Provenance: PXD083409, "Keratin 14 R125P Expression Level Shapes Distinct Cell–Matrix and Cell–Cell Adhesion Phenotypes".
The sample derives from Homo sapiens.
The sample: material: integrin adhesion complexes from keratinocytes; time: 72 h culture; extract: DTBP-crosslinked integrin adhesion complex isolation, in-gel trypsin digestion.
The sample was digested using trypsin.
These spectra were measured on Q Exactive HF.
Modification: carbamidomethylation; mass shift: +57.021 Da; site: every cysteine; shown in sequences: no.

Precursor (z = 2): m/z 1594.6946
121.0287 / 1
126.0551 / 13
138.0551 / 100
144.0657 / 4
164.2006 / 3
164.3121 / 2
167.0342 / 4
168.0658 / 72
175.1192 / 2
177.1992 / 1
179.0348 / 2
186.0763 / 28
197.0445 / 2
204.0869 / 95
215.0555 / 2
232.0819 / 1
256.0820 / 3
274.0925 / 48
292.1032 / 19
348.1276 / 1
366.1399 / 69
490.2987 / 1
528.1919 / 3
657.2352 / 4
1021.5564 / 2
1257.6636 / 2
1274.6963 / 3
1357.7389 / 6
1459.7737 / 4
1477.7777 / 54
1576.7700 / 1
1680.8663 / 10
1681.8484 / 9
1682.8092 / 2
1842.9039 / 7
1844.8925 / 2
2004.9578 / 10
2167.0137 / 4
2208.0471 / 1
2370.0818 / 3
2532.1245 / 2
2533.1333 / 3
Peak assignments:
175.1192: y1
490.2987: y4
138.0551: oxonium HexNAc fragment
144.0657: oxonium HexNAc fragment
168.0658: oxonium HexNAc-2H2O
186.0763: oxonium HexNAc-H2O
204.0869: oxonium HexNAc
274.0925: oxonium NeuAc-H2O
292.1032: oxonium NeuAc
366.1399: oxonium HexHexNAc
528.1919: oxonium Hex2HexNAc
657.2352: oxonium HexHexNAcNeuAc
1274.6963: Y0
1477.7777: Y1
1680.8663: Y2
1842.9039: Y3
2004.9578: Y4
2167.0137: Y5
Peptide call: EVIDTN(HexNAc4Hex5NeuAc1)LTTLR
Estimated confidence: high
Alternative assignments: -
PTMs: an N-glycan of composition HexNAc4Hex5NeuAc1 on N6
Molecular formula: C127H214N20O73
Theoretical neutral mass: 3187.3648 Da
Share of listed intensity explained: 88%
Bonds covered: 2 of 10
Observed mass: 3187.375 Da
Order not fixed by the main ion series: E1-L7, T8-L10